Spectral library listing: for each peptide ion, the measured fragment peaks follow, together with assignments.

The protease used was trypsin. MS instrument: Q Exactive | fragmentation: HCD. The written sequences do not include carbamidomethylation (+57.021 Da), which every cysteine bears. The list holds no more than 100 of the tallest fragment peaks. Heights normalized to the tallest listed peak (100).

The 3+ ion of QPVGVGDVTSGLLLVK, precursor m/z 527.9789
635.313:100 = b7-H2O
729.482:99 = y7
436.256:76
642.458:67 = y6
830.531:45 = y8
464.247:40 = b5-NH3
653.328:36 = b7
472.351:33 = y4
365.182:29 = b4-NH3
484.311:27
1060.617:26
1495.530:25
147.113:25 = y1
246.180:25 = y2
428.213:24
699.451:23
129.102:23 = y1-H2O
284.198:22 = int GLL
1047.493:21
208.108:21 = b2-H2O
371.229:21 = int SGLL
359.266:20 = y3
329.146:20 = int GVGD
863.675:19
258.143:18 = int SGL
293.530:18
491.221:18
161.092:17
377.593:16
341.948:16
304.466:14
170.766:14
211.894:13
173.375:12
140.837:11
Certainty: secure